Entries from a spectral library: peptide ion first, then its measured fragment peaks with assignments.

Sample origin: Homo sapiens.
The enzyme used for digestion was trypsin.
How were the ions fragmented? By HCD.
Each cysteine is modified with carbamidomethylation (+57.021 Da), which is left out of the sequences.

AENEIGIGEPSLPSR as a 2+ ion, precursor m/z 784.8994
129.101 = 0.03
136.075 = 0.03
155.080 = 0.02
173.092 = 0.05 <a2>
175.119 = 0.07 <y1>
185.091 = 0.02 <int(PS)>
197.127 = 0.02
200.102 = 0.02
201.087 = 0.11 <b2>
215.101 = 0.02
216.098 = 0.04 <int(EN-CO)>
226.082 = 0.08 <int(EN-H2O)>
244.093 = 0.26 <int(EN)>
298.103 = 0.03 <b3-NH3>
299.171 = 0.02
312.155 = 0.02
315.130 = 0.16 <b3>
338.098 = 0.03
339.165 = 0.03 <int(NEI-H2O)>
342.177 = 0.11 <y3-NH3>
355.124 = 0.03 <int(ENE-H2O)>
357.177 = 0.08 <int(NEI)>
359.203 = 0.21 <y3>
373.135 = 0.03 <int(ENE)>
383.121 = 0.02
383.192 = 0.03
399.150 = 0.02
401.129 = 0.04
401.184 = 0.02
414.198 = 0.05 <int(NEIG)>
416.177 = 0.08 <a4>
426.161 = 0.02 <b4-H2O>
427.145 = 0.08 <b4-NH3>
441.198 = 0.03
444.172 = 0.24 <b4>
468.207 = 0.02
472.287 = 0.04 <y4>
501.193 = 0.03
512.235 = 0.08
513.314 = 0.02
526.211 = 0.02
529.263 = 0.04 <a5>
540.230 = 0.02 <b5-NH3>
557.256 = 0.03 <b5>
569.256 = 0.03
579.241 = 0.02
597.252 = 0.03 <b6-NH3>
614.278 = 0.04 <b6>
639.347 = 0.04 <y6-NH3>
656.372 = 0.61 <y6>
682.339 = 0.03
768.402 = 0.02
769.406 = 0.02
842.436 = 0.65 <y8>
955.521 = 0.12 <y9>
994.528 = 0.04 <y10-H2O>
1012.542 = 1.00 <y10>
1081.531 = 0.02
1083.538 = 0.02
1096.599 = 0.04
1125.626 = 0.27 <y11>
1236.650 = 0.02 <y12-H2O>
1254.671 = 0.06 <y12>
1368.710 = 0.02 <y13>
Probability correct: 0.99

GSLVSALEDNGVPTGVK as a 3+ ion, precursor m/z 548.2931
102.055 = 0.07 <immonium E>
117.066 = 0.03 <a2>
120.081 = 0.09
129.102 = 0.14 <y1-H2O>
130.087 = 0.07 <y1-NH3>
131.081 = 0.06 <int(SA-CO)>
133.086 = 0.05
136.076 = 0.05
145.061 = 0.05 <b2>
147.113 = 0.14 <y1>
157.133 = 0.07 <int(AL-CO)>
159.077 = 0.09 <int(SA)>
169.098 = 0.04 <int(VS-H2O)>
171.113 = 0.04 <int(PT-CO)>
175.119 = 0.05
185.129 = 0.06 <int(AL)>
185.164 = 0.08 <int(LV-CO)>
187.108 = 0.03 <int(VS)>
199.106 = 0.05 <int(PT)>
212.139 = 0.03
213.160 = 0.03 <int(LV)>
215.140 = 0.07 <int(LE-CO)>
221.546 = 0.04
230.077 = 0.03 <int(DN)>
238.119 = 0.06 <int(PTG-H2O)>
240.134 = 0.50 <b3-H2O>
243.133 = 0.06 <int(LE)>
246.181 = 0.03 <y2>
251.155 = 0.08 <y5++>
256.129 = 0.12 <int(PTG)>
258.145 = 0.22 <b3>
272.160 = 0.06 <int(SAL)>
287.098 = 0.05 <int(DNG)>
303.202 = 0.11 <y3>
327.203 = 0.17
329.218 = 0.04 <a4>
341.146 = 0.03
355.197 = 0.17 <int(GVPT)>
357.212 = 0.04 <b4>
358.161 = 0.04 <int(LED)>
359.171 = 0.04
373.207 = 0.03
380.193 = 0.04
398.128 = 0.04
398.204 = 0.03
404.250 = 0.10 <y4>
414.232 = 0.03
440.137 = 0.06
452.177 = 0.04
456.225 = 0.05
458.151 = 0.10
483.294 = 0.08 <y5-H2O>
484.166 = 0.03
497.270 = 0.04 <b6-H2O>
501.303 = 1.00 <y5>
502.179 = 0.08
600.368 = 0.03 <y6>
657.393 = 0.10 <y7>
687.297 = 0.03
771.429 = 0.08 <y8>
869.432 = 0.04 <y9-NH3>
886.465 = 0.08 <y9>
998.479 = 0.03 <y10-NH3>
1015.505 = 0.06 <y10>
Probability correct: 0.99

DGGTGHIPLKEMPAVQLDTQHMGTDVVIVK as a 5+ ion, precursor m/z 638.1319
101.071 = 0.53 <immonium Q>
104.053 = 0.11 <immonium M>
110.071 = 0.22 <immonium H>
120.081 = 0.11
129.102 = 0.52 <y1-H2O>
130.086 = 0.17 <y1-NH3>
136.076 = 0.08
141.102 = 0.09 <int(PA-CO)>
145.061 = 0.10 <a2>
147.113 = 0.32 <y1>
169.097 = 0.18 <int(PA)>
173.055 = 0.13 <b2>
197.128 = 0.11
215.139 = 0.13
228.134 = 0.12 <int(VQ)>
246.181 = 0.40 <y2>
255.133 = 0.08
359.264 = 0.23 <y3>
458.235 = 0.23
458.331 = 0.10 <y4>
525.204 = 0.28 <b6>
545.268 = 0.36
549.806 = 0.19 <y10++>
553.284 = 0.11 <b11++>
555.960 = 0.13
557.273 = 0.09
557.401 = 0.11 <y5>
572.809 = 0.19
595.282 = 0.08
610.296 = 0.19 <b12-NH3++>
618.805 = 0.28 <b12++>
628.321 = 0.08
644.331 = 0.08
654.308 = 0.10
656.343 = 0.08
658.350 = 0.11
664.355 = 0.23 <y12++>
664.853 = 0.49
686.863 = 0.15
688.853 = 0.16
693.846 = 0.13 <b14-H2O++>
702.849 = 1.00 <b14++>
712.862 = 0.09 <y13-H2O++>
713.361 = 0.11 <y13-NH3++>
714.383 = 0.11
721.868 = 0.58 <y13++>
731.366 = 0.18
738.387 = 0.15
745.381 = 0.18
752.384 = 0.34 <b15++>
767.411 = 0.20
769.411 = 0.10 <y14-H2O++>
778.410 = 0.67 <y14++>
816.416 = 0.10 <b16++>
830.499 = 0.30 <y8>
833.435 = 0.17 <y15-H2O++>
833.928 = 0.56 <y15-NH3++>
842.451 = 0.37
848.425 = 0.22 <b9>
865.452 = 0.09
866.470 = 0.13
961.537 = 0.23 <y9>
1098.562 = 0.13
1197.558 = 0.14
Probability correct: 0.99